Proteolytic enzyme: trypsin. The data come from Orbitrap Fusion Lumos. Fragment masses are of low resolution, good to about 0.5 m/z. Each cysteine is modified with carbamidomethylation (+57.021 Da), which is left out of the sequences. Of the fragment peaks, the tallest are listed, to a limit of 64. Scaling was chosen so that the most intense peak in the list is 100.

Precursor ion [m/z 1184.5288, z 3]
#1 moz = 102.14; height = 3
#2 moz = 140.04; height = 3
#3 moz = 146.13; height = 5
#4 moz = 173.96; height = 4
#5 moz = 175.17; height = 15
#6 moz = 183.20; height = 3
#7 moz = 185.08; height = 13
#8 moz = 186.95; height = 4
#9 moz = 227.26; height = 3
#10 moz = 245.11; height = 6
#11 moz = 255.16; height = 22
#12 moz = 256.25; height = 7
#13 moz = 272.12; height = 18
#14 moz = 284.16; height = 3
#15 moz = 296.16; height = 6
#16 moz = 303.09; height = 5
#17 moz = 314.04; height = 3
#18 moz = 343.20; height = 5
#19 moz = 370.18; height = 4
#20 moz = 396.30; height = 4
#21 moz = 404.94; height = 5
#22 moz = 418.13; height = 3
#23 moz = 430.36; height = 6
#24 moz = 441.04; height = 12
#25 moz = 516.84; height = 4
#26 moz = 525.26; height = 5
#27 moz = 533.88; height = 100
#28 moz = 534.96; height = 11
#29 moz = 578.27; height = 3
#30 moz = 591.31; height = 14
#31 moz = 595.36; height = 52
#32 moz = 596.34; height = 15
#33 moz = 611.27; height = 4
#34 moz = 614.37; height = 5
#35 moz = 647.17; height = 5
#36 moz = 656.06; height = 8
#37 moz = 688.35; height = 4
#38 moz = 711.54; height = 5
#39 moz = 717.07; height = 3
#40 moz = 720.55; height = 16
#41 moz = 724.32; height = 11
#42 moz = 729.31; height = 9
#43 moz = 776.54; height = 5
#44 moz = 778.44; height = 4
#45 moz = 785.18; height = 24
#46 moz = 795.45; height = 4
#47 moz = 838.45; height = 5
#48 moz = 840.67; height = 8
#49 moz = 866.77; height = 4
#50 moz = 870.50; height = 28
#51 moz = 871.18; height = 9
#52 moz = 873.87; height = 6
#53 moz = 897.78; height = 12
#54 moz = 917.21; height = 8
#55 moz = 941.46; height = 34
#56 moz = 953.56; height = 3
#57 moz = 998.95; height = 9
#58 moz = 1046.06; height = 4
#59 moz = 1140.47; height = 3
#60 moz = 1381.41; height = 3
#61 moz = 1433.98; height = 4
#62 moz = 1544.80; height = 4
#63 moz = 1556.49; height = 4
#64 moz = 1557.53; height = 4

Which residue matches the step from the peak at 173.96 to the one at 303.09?
Gap: 129.13 | Match: glutamate (E) | Residue mass: 129.04

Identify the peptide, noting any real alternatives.
- (+42.01)-MEDPSEPDRLASADGGSPEEEEDGEREPLLPR, 0.99

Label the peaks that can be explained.
a1	146.13
b1	173.96
y1	175.17
y2-17	255.16
y2	272.12
b2	303.09
b3	418.13
y7^2	441.04
y9^2	533.88
y5-17	578.27
y10^2	591.31
y5	595.36
y5 M+1	596.34
y12^2	720.55
y6	724.32
y13^2	785.18
b17-18^2 or y24^3	870.50
y15^2	897.78
y16^2	941.46
y18^2	998.95
b14	1556.49
b14 M+1	1557.53

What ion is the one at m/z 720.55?
m/z 720.55 is assigned as y12^2, that is, the last 12 residues (EEDGEREPLLPR), charge 2+.

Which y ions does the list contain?
y1, y2, y5, y6, y7, y9, y10, y12, y13, y15, y16 and y18.

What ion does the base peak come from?
The signal at m/z 533.88 is annotated y9^2: the last 9 residues (GEREPLLPR), charge 2+.